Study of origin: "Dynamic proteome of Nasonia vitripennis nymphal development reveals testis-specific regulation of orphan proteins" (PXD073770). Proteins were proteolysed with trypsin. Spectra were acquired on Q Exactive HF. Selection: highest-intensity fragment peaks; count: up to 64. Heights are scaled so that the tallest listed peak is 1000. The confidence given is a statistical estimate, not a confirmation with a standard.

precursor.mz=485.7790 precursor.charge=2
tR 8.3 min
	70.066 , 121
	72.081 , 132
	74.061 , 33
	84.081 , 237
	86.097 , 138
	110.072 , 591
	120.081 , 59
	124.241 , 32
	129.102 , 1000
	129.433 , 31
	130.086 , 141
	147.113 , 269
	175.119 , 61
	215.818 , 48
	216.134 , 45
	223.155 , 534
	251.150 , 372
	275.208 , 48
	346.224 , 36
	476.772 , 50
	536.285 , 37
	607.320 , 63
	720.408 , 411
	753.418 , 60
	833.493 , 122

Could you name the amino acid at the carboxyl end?
K, lysine.

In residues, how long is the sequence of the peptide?
The peptide is 8 residues long.

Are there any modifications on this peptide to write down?
Reportable modification: yes; carbamidomethylation on C5.

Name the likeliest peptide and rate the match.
{"HILAC[Carbamidomethyl]TKK": "almost certain"}

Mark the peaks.
74.06,Imm-T
84.08,Imm-K-NH3
86.10,Imm-L/I
110.07,Imm-H
129.10,y_1-H2O+
130.09,y_1-NH3+
147.11,y_1+
223.16,a_2+
251.15,b_2+
275.21,y_2+
346.22,b_3-H2O+
476.77,p-H2O++
536.29,y_4+
607.32,y_5+
720.41,y_6+
833.49,y_7+

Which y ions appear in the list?
y1, y2, y4, y5, y6 and y7.

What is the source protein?
MOG interacting and ectopic P-granules protein 1 (A0A7M7H6R2), residues 717 to 724; number of other genes with the same peptide: 13.